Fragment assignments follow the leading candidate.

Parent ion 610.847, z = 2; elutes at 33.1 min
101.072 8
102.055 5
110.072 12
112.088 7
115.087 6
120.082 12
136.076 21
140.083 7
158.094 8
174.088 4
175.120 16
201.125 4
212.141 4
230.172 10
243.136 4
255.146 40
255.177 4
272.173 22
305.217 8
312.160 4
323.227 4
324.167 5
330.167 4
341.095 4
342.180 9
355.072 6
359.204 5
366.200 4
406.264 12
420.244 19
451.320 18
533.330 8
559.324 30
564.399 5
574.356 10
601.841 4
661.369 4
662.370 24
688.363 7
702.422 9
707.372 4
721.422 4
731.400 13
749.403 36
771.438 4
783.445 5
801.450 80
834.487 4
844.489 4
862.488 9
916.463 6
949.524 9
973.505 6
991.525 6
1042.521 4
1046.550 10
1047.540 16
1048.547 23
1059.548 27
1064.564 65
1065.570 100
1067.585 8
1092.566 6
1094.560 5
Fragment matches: {"y1 +R": 175.12, "y2 +P": 272.17, "y3 +S": 359.20, "y5 +SL": 559.32, "y6 +E": 688.36, "y7 +L": 801.45, "b1 +(tmtpro)-D": 420.24, "b2 +L": 533.33, "b3 +E": 662.37, "b4 +S": 749.40, "b5 +L": 862.49, "b6 +S": 949.52, "y1-NH3": 158.09, "y2-NH3": 255.15, "y3-NH3": 342.18, "y7-H2O": 783.45, "b4-H2O": 731.40, "b5-H2O": 844.49, "a5": 834.49, "parent-H2O++": 601.84, "int(SL)": 201.13, "int(LE)": 243.14, "int(LES-H2O)": 312.16, "int(LES)": 330.17, "immonium E": 102.06, "immonium R-NH3": 112.09, "cleaved tag": 305.22}
First choice: (tmtpro)-DLESLSPR
Confidence: confident
Modifications: a TMTpro tag on the N-terminus
Calculated mass: 1219.6733 Da
Cleavages seen: 7 of 7
Source protein: Protein FAM131B (Fam131b, Q3TY60)
Position in protein: 292-299
Species: Mus musculus
Residues the ladder does not order: none

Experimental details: This one is from Mus musculus. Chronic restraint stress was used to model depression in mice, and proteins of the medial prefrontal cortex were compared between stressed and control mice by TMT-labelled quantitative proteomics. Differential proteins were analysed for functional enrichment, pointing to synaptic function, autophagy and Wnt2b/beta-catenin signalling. Experimental condition: material: medial prefrontal cortex. The digesting enzyme was trypsin. Data were collected on Orbitrap Fusion Lumos.